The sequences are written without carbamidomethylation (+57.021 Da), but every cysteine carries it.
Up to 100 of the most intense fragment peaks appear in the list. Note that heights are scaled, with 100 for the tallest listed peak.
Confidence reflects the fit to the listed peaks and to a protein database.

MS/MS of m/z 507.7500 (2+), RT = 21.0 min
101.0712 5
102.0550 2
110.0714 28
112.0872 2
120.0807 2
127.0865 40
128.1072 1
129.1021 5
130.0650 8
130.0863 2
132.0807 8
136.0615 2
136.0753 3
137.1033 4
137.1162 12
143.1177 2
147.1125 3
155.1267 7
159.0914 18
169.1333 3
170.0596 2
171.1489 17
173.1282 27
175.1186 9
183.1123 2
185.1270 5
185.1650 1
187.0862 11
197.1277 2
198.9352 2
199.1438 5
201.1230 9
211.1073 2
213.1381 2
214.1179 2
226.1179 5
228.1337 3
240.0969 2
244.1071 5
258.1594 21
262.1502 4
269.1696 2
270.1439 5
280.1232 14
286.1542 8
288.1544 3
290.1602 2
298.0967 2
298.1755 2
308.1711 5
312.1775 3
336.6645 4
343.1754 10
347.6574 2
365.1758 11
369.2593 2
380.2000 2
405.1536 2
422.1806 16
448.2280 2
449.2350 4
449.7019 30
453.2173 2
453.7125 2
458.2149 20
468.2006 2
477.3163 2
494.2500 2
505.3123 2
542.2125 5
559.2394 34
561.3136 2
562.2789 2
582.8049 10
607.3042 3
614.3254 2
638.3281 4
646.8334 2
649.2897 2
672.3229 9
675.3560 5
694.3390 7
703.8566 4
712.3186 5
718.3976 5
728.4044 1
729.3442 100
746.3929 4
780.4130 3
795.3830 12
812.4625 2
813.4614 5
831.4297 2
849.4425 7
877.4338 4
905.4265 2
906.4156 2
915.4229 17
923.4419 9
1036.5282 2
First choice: VWGLHCSR, probability 0.99
Modified residues: only the fixed ones | Chemical formula: C44H67N15O11S | Monoisotopic mass: 1013.4865 Da | Error: -1.1 ppm | Cleavages seen: 7 of 7 | Protein's organism: Homo sapiens | Observed mass: 1013.485 Da | Stretches of unproven order: none
Peak assignments: 110.0714 = immonium H, 112.0872 = immonium R-NH3, 159.0914 = immonium W, 175.1186 = y1, 244.1071 = internal WG, 258.1594 = a2, 262.1502 = y2, 280.1232 = y4++, 286.1542 = b2, 288.1544 = b5-H2O++, 298.0967 = internal HC, 308.1711 = internal GLH, 336.6645 = y5++, 343.1754 = b3, 365.1758 = y6++, 405.1536 = y3-NH3, 422.1806 = y3, 449.7019 = y7-NH3++, 458.2149 = y7++, 468.2006 = internal GLHC, 494.2500 = internal WGLH, 542.2125 = y4-NH3, 559.2394 = y4, 672.3229 = y5, 712.3186 = y6-NH3, 729.3442 = y6, 915.4229 = y7

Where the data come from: The material is from Homo sapiens. The sample: strain: HEK293; material: cells; extract: total proteome; method: SILAC labelling; fraction: 04. The peptides result from digestion with trypsin. Fragmentation by HCD.